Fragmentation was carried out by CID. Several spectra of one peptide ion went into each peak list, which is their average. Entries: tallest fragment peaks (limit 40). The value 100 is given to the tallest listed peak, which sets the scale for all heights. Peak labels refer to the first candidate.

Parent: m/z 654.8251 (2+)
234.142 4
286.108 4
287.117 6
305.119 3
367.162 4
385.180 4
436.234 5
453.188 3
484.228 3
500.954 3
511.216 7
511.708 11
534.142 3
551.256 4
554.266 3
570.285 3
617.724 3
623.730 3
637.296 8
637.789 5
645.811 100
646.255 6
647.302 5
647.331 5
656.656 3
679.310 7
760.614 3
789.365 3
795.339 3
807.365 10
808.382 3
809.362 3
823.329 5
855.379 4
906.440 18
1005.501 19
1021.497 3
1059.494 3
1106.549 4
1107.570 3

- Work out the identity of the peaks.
  234.142 y2+ +SK, 436.234 y4+ +TT, 551.256 y5+ +D, 679.310 y6+ +Q, 807.365 y7+ +Q, 906.440 y8+ +V, 1005.501 y9+ +V, 1106.549 y10+ +T, 789.365 y7-H2O+, 286.108 b2-H2O+, 385.180 b3-H2O+, 855.379 b7-H2O+, 645.811 precursor-H2O++, 1107.570 y10+ iso1

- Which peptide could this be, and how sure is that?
  1. W(+15.99)TVVQQDTTSK: 99%

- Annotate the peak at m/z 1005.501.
  m/z 1005.501 is labelled y9+, which refers to the last 9 residues (VVQQDTTSK), charge 1+.